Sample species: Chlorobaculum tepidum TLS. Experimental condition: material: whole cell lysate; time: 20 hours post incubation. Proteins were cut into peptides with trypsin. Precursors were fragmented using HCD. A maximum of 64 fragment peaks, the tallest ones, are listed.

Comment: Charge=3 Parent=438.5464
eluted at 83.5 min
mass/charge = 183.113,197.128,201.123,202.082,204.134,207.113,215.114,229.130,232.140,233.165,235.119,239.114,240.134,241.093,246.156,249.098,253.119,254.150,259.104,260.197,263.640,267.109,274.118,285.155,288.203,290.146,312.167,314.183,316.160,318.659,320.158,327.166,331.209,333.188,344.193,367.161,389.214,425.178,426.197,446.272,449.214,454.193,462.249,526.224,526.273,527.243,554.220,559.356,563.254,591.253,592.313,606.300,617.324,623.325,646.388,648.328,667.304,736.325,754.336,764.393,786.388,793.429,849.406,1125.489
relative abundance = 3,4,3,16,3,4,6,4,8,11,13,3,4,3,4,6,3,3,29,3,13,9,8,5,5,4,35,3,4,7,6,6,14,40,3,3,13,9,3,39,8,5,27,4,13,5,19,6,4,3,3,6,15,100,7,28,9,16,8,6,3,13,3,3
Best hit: DGFSNGLPHVDR (confidence 0.90)
Elemental formula: C56H84N18O19 | Precursor mass error: +1.0 ppm | Explained intensity: 36% | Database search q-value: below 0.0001 | Protein match: DNA polymerase III subunit alpha (dnaE, Q8KE50) | Species: Chlorobaculum tepidum | Neutral mass: 1312.617 Da
Peaks accounted for: 241.09 is internal-SNG-H2O; 259.10 is internal-SNG; 263.64 is y4^2; 285.16 is internal-NGL; 290.15 is y2; 312.17 is y5^2; 389.21 is y3; 449.21 is internal-PHVD; 526.27 is y4; 606.30 is y5-NH3; 623.33 is y5; 793.43 is y7